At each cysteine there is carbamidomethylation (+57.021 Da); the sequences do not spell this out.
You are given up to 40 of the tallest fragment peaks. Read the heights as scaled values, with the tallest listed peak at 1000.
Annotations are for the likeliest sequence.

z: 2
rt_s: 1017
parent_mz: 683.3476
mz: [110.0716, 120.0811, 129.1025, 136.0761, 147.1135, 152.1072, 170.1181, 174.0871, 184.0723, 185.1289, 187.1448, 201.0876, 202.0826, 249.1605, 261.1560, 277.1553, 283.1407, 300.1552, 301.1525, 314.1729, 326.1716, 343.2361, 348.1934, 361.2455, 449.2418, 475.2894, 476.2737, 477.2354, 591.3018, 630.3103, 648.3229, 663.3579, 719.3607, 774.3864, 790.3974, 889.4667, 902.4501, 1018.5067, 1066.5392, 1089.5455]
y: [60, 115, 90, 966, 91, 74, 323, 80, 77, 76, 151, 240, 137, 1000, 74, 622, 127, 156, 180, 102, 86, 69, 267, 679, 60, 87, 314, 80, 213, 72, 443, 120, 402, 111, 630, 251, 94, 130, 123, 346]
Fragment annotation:
m/z 147.11: y1
m/z 361.25: y2
m/z 476.27: y3
m/z 591.30: y4
m/z 648.32: y5
m/z 719.36: y6
m/z 790.40: y7
m/z 889.47: y8
m/z 1018.51: y9
m/z 1089.55: y10
m/z 277.16: b2
m/z 348.19: b3
m/z 477.24: b4
m/z 129.10: y1-H2O
m/z 343.24: y2-H2O
m/z 630.31: y5-H2O
m/z 249.16: a2
m/z 449.24: a4
m/z 185.13: int. LA
m/z 201.09: int. AE
m/z 300.16: int. AEV
m/z 314.17: int. LAE
m/z 136.08: immonium Y
Interpretation: YLAEVAAGDDK(+86.04)K
Match probability: 0.90
Formula: C60H96N14O22; Calculated mass: 1364.6824 Da; Error: -1.3 ppm; Explained intensity: 78%; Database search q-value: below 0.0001; Protein match: 14-3-3 protein zeta/delta (Ywhaz, P63101); Organism: Mus musculus; Observed mass: 1364.681 Da; Residues whose order the peaks leave open: Y1-L2

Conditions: Sampled organism(s): Mus musculus. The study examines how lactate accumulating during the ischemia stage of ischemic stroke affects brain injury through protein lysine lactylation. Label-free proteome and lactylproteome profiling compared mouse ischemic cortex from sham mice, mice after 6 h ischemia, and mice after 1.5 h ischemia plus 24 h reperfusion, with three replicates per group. Proteolytic enzyme: trypsin. Which instrument and fragmentation? Q Exactive Plus and HCD.